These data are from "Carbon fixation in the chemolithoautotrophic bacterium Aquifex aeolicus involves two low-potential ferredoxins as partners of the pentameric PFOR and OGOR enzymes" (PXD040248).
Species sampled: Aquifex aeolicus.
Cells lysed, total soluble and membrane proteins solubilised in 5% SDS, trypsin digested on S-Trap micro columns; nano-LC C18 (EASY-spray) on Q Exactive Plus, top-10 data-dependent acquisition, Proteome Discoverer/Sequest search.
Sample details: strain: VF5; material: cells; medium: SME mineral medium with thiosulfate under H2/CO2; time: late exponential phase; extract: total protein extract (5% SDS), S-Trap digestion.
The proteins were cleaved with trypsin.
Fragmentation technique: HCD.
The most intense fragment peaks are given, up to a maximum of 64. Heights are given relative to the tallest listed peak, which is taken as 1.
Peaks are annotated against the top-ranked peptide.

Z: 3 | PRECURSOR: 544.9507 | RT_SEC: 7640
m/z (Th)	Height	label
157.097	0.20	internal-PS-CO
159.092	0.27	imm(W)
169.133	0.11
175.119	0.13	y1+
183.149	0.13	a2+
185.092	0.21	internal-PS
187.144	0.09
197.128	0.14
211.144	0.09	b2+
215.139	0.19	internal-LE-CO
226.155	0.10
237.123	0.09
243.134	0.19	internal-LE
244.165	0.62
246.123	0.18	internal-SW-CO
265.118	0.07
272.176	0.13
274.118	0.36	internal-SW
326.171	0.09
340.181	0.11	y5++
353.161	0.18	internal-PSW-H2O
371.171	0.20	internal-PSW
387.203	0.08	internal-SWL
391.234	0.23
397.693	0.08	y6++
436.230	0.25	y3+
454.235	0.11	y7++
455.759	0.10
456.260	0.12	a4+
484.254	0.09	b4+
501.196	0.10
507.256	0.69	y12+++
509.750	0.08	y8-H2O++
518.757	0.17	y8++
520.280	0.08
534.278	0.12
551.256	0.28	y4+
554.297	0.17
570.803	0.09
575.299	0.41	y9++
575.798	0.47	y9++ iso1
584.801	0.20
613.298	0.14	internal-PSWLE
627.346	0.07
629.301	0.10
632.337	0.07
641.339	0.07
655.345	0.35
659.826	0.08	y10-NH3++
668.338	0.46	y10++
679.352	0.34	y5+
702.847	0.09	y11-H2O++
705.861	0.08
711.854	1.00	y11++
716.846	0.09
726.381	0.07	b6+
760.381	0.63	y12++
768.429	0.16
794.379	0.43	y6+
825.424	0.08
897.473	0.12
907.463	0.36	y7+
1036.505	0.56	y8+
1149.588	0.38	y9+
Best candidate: IPSWLELDKDNFR 0.99
Mods: none
Molecular formula: C75H113N19O22
Protein match: Small ribosomal subunit protein uS4 (rpsD, O66484)
Taxon: Aquifex aeolicus
Neutral mass: 1631.830 Da
Cleavage: one end was not made by the enzyme